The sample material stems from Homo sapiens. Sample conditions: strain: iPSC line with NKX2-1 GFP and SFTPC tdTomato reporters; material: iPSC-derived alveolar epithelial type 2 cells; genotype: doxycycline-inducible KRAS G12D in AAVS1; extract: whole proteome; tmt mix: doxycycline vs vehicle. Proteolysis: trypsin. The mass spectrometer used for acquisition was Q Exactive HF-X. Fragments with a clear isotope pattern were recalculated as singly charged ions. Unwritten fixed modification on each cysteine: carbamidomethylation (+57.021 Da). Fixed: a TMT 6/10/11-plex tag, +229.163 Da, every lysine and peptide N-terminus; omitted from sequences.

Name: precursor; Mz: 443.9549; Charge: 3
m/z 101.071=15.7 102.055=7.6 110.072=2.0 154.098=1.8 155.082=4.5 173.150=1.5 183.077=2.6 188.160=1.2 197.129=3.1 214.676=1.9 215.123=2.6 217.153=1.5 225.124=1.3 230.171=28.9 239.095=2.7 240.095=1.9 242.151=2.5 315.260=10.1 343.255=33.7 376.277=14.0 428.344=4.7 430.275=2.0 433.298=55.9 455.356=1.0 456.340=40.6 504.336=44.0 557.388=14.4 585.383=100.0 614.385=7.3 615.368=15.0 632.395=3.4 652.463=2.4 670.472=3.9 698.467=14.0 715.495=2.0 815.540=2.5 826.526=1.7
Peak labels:
585.38: b3
433.30: y2
504.34: y3
456.34: b2
343.26: b1
230.17: cleaved tag
101.07: Q immonium
615.37: y4-NH3
557.39: a3
698.47: b4
376.28: y1
315.26: a1
102.06: E immonium
614.39: y4-H2O
428.34: a2
670.47: a4
632.40: y4
242.15: int LQ
826.53: b5
217.15: y2^2+
Leading candidate: LIELQAGK (0.99)
Mods: only the fixed ones | Formula: C55[13C]8H110N12[15N]2O16 | Calculated mass: 1328.8433 Da | Precursor error: -0.3 ppm | Explained intensity: 92% | Backbone bonds with an ion: 7 of 7 | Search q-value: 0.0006 | Protein: Glucosidase 2 subunit beta (PRKCSH, P14314) | Taxon: Homo sapiens | Precursor neutral mass: 1328.843 Da | Order not shown by the fragments: none